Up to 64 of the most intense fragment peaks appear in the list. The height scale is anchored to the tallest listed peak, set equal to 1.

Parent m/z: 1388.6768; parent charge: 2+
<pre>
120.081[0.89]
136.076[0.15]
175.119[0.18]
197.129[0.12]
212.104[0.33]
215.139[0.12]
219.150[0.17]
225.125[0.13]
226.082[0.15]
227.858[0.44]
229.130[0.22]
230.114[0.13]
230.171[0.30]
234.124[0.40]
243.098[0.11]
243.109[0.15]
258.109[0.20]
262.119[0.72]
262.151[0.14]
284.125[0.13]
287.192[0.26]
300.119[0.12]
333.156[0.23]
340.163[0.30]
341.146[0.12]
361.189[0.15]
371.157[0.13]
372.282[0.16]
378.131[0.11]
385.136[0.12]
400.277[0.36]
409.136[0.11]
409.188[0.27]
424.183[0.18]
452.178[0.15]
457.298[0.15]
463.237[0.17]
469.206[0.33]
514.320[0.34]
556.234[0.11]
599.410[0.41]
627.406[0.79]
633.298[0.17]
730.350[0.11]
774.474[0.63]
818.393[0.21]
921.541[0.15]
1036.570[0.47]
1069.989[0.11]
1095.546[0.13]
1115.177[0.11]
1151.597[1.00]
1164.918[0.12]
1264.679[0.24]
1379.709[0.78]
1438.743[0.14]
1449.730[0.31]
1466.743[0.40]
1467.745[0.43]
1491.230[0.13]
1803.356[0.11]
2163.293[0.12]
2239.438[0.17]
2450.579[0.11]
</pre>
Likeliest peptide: (+229.16)-GIGGIFFDDIDSPNQEAAFNFVSS (0.90)
Molecular formula: C123[13C]4H183N28[15N]O41; Theoretical neutral mass: 2775.3231 Da; Backbone bonds with an ion: 12 of 23; Source protein: Oxygen-dependent coproporphyrinogen-III oxidase (Coprox, Q9V3D2); Protein's organism: Drosophila melanogaster; Precursor neutral mass: 2775.339 Da; Specificity: one end was not made by the enzyme; Residues the ladder does not order: P13-S24
Assignments: b9 (1151.597) | immonium F (120.081) | b5 (627.406) | b11 (1379.709) | internal-FN (262.119) | b6 (774.474) | b8 (1036.570) | b12 iso1 (1467.745) | a5 (599.410) | internal-FN-CO (234.124) | b12 (1466.743) | b2 (400.277) | b4 (514.320) | internal-PNQE (469.206) | internal-PN (212.104) | whole tag (230.171) | internal-PNQ (340.163) | internal-FNF (409.188) | b1 (287.192) | b10 (1264.679) | internal-AFN (333.156) | internal-QE (258.109) | a2 (372.282) | internal-NQ (243.109) | b7 (921.541) | internal-NFV (361.189) | b3 (457.298) | a12 (1438.743) | internal-QE-CO (230.114) | internal-DSP (300.119) | internal-FDD (378.131)

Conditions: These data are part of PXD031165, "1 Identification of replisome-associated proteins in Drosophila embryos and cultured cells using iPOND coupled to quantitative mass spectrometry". The sample was sourced from Drosophila melanogaster. The sample: extract: iPOND streptavidin pull-down of EdU-labelled nascent chromatin; multiplexed conditions: EdU pulse and thymidine chase replicates. Cleaved with trypsin. The experiment used HCD for fragmentation.